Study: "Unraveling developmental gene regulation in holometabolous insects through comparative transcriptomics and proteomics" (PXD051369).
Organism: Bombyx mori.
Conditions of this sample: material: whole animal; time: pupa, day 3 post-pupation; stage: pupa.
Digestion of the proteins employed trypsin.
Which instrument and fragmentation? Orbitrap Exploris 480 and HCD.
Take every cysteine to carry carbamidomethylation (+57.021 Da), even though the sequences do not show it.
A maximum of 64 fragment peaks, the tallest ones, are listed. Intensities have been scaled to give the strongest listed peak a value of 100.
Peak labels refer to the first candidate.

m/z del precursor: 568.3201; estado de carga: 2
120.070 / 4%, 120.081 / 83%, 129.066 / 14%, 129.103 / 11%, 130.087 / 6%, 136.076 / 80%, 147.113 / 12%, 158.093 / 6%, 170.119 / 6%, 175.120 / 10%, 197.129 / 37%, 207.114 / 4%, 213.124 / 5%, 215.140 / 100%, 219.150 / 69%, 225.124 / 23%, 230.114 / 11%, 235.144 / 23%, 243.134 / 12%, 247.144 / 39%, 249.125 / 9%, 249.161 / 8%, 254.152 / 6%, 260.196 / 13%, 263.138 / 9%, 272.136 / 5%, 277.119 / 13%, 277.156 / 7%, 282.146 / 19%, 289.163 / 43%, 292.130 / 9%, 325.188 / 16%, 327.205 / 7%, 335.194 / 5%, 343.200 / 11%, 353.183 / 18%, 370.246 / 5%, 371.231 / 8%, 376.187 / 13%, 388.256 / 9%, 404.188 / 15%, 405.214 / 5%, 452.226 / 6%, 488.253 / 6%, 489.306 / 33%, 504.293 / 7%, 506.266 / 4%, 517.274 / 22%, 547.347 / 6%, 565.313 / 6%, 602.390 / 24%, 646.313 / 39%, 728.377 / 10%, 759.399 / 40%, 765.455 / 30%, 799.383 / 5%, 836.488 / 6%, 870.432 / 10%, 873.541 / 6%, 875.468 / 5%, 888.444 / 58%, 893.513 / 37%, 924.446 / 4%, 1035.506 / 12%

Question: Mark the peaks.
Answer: 147.113 = y1+, 260.196 = y2+, 388.256 = y3+, 489.306 = y4+, 602.390 = y5+, 765.455 = y6+, 836.488 = y7+, 893.513 = y8+, 243.134 = b2+, 129.103 = y1-H2O+, 130.087 = y1-NH3+, 370.246 = y3-H2O+, 371.231 = y3-NH3+, 225.124 = b2-H2O+, 282.146 = b3-H2O+, 353.183 = b4-H2O+, 215.140 = a2+, 292.130 = GAY internal, 325.188 = LTQ-H2O internal, 343.200 = LTQ internal, 405.214 = IGAY internal, 506.266 = YLTQ internal, 136.076 = imm Y

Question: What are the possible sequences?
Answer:
- EIGAYLTQLK	99%
Likely interfering peptide: VFEIEIDGGR (2+), giving 175.120 = y1+, 247.144 = b2+, 289.163 = y3+, 376.187 = b3+, 404.188 = y4+, 517.274 = y5+, 646.313 = y6+, 759.399 = y7+, 888.444 = y8+, 1035.506 = y9+